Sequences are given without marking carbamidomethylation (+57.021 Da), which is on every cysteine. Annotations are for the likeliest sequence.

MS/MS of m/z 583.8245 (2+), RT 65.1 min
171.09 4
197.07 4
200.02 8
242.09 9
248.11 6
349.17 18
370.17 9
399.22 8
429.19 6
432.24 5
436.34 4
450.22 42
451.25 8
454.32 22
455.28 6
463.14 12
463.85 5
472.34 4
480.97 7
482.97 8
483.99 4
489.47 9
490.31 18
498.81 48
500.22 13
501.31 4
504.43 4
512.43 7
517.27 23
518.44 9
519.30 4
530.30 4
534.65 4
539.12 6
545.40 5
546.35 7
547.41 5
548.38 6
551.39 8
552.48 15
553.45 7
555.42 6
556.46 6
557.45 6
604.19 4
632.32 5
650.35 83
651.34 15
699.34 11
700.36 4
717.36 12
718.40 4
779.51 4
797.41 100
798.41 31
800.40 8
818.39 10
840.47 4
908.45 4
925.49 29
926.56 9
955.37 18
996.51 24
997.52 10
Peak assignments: y7 797.41, y6 650.35, y9^2 498.81, y4 450.22, y7 M+1 798.41, y8 925.49, y9 996.51, b5 517.27, y8-18^2 454.32, y3 349.17, y6 M+1 651.34, b5-17 500.22, y8^2 463.14, b7 717.36, b7-18 699.34, b8 818.39, y9 M+1 997.52, b4 370.17, y8 M+1 926.56, b5 M+1 518.44, b3 242.09, y7^2 399.22, y4 M+1 451.25, b8-18 800.40, y2 248.11, y10^2 555.42, y5-18 545.40, y6-18 632.32, y4-18 432.24, b6 604.19, y8-17 908.45, b5-17 M+1 501.31, b7 M+1 718.40, b2 171.09
Rank 1: GLAQFSITTTK, 0.99
Theoretical neutral mass: 1165.6343 Da | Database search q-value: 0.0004 | Protein match: Alpha-2-macroglobulin (A2M, Q7SIH1) | Location: 403-413 | Organism: Bos taurus | Observed mass: 1165.634 Da | Specificity: one end was not made by the enzyme

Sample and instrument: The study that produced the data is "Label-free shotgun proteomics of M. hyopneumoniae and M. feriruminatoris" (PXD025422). The study's record names Mesomycoplasma hyopneumoniae 232 and Mycoplasma feriruminatoris. Sample conditions: strain: 232; material: cells; medium: Hayflick medium without glucose with 0.5% sodium pyruvate; time: 48 h growth. The peptides come from proteins digested with trypsin. For these measurements the instrument was LTQ Orbitrap Velos and fragmentation was done by CID. Expect fragment mass errors of up to 0.5 m/z.